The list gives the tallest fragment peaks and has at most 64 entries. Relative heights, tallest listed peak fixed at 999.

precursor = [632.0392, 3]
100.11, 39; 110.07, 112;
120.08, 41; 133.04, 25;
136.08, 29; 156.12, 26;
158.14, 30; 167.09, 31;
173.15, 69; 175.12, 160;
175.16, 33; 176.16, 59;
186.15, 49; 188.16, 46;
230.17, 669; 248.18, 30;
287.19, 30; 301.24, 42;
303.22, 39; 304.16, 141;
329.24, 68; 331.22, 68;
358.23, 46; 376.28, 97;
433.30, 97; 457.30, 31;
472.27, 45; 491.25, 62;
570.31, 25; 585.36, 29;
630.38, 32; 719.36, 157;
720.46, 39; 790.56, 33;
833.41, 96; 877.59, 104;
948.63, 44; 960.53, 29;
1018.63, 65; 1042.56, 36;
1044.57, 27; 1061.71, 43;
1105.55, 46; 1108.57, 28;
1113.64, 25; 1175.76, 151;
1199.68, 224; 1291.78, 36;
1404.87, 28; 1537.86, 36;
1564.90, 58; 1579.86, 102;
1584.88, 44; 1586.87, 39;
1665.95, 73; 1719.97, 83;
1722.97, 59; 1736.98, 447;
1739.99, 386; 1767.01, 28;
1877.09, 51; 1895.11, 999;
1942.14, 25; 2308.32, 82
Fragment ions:
- 376.28: y1+ +K(+229.16)
- 433.30: y2+ +G
- 790.56: y3+ +K(+229.16)
- 877.59: y4+ +S
- 948.63: y5+ +A
- 1061.71: y6+ +L
- 1175.76: y7+ +N
- 331.22: b1+ +(+229.16)-T
- 491.25: b2+ +C(+57.02)
- 719.36: b4+ +LD
- 833.41: b5+ +N
- 303.22: a1+
- 133.04: imm C(cam)
- 230.17: cleaved tag
Leading candidate: (+229.16)-TC(+57.02)LDNLASK(+229.16)GK(+229.16)
Estimated probability: 99%
Close rivals: none
Formula: C73[13C]12H147N18[15N]3O24S; Monoisotopic mass: 1893.0962 Da; Precursor mass error: -0.2 ppm; Cleavages seen: 9 of 10; Source protein: Ras GTPase-activating-like protein IQGAP1 (IQGAP1, P46940); Position in protein: 1533-1543; Taxon: Homo sapiens; Neutral mass: 1893.096 Da; Residues the ladder does not order: L3-D4

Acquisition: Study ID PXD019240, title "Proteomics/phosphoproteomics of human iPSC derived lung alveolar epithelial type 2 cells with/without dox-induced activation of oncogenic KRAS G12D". Source species: Homo sapiens. Sample conditions: strain: iPSC line with NKX2-1 GFP and SFTPC tdTomato reporters; material: iPSC-derived alveolar epithelial type 2 cells; genotype: doxycycline-inducible KRAS G12D in AAVS1; extract: whole proteome; tmt mix: doxycycline vs vehicle. Enzymatic digestion was performed using trypsin. Instrument for these spectra: Q Exactive HF-X. Charge deconvolution was applied to those fragments whose charge was readable.